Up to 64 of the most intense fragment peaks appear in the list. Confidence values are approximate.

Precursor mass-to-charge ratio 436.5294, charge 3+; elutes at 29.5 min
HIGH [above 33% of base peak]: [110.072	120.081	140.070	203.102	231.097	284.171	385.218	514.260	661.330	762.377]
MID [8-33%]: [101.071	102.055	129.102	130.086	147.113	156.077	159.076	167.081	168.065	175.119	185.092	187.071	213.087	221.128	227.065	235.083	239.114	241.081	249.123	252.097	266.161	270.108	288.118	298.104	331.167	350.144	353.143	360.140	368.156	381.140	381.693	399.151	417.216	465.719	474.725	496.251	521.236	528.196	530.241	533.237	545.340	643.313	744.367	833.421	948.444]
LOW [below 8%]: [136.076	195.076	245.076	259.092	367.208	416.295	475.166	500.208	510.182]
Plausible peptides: {"TEEDATFETHK": "99%"}
Molecular formula: C55H82N14O23; Share of listed intensity explained: 77%; Backbone bonds with an ion: 9 of 10; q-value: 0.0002; Protein: Uncharacterized protein (PBR_2624, D8DYX9); Protein's organism: Segatella baroniae; Observed mass: 1306.566 Da; Order taken from the database: T1-E2
Peak annotations: [(102.06, "imm(E)"), (110.07, "imm(H)"), (120.08, "imm(F)"), (129.10, "y1-H2O"), (130.09, "y1-NH3"), (147.11, "y1"), (159.08, "internal DA-CO"), (187.07, "internal DA"), (203.10, "a2"), (213.09, "b2-H2O"), (227.07, "internal ED-H2O"), (231.10, "b2"), (239.11, "internal TH"), (241.08, "internal EE-H2O"), (245.08, "internal ED"), (249.12, "y4-NH3^2"), (259.09, "internal EE"), (266.16, "y2-H2O"), (270.11, "internal DAT-H2O"), (284.17, "y2"), (288.12, "internal DAT"), (331.17, "y5^2"), (350.14, "internal ETH-H2O"), (360.14, "b3"), (367.21, "y3-H2O"), (368.16, "internal ETH"), (381.69, "y6^2"), (385.22, "y3"), (417.22, "y7^2"), (465.72, "y8-H2O^2"), (474.73, "y8^2"), (475.17, "b4"), (496.25, "y4-H2O"), (514.26, "y4"), (528.20, "b5-H2O"), (530.24, "y9-H2O^2"), (643.31, "y5-H2O"), (661.33, "y5"), (744.37, "y6-H2O"), (762.38, "y6"), (833.42, "y7"), (948.44, "y8")]

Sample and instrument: The sample originates from Segatella baroniae B14. Sample details: strain: B14; material: cells; medium: M2-B. The proteins were cleaved with trypsin. Instrument: Q Exactive HF; fragmentation: HCD.